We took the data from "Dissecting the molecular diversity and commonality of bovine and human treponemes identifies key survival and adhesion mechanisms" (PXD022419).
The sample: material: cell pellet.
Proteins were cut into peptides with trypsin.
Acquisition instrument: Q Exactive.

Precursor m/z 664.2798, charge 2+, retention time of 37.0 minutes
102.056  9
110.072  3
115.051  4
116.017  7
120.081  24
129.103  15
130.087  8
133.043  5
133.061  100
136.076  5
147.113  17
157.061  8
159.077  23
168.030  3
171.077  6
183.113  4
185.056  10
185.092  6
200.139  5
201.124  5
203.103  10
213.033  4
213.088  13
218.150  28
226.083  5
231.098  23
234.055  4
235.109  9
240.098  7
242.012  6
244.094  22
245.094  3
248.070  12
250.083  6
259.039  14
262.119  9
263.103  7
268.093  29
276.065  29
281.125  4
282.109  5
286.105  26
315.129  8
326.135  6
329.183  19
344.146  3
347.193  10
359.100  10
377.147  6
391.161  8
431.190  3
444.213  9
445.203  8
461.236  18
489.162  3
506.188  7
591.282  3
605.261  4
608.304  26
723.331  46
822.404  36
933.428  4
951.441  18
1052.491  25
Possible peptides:
#1 DC(cam)TEVDFNEAK | 0.99
Monoisotopic mass: 1326.5398 Da; Share of listed intensity explained: 63%; Cleavages seen: 9 of 10; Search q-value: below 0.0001
Explained peaks:
  102.056 immonium E
  120.081 immonium F
  129.103 y1-H2O+
  130.087 y1-NH3+
  133.043 immonium C(cam)
  147.113 y1+
  200.139 y2-H2O+
  201.124 y2-NH3+
  203.103 int(TE-CO)
  213.088 int(TE-H2O)
  218.150 y2+
  226.083 int(NE-H2O)
  231.098 int(TE)
  235.109 int(DF-CO)
  244.094 int(NE)
  245.094 int(NE) 13C
  248.070 a2+
  262.119 int(FN)
  263.103 int(DF)
  276.065 b2+
  315.129 int(NEA)
  326.135 int(EVD-H2O)
  329.183 y3-H2O+
  344.146 int(EVD)
  347.193 y3+
  359.100 b3-H2O+
  377.147 int(DFN)
  391.161 int(FNE)
  444.213 y4-NH3+
  461.236 y4+
  506.188 int(DFNE)
  591.282 y5-NH3+
  608.304 y5+
  723.331 y6+
  822.404 y7+
  933.428 y8-H2O+
  951.441 y8+
  1052.491 y9+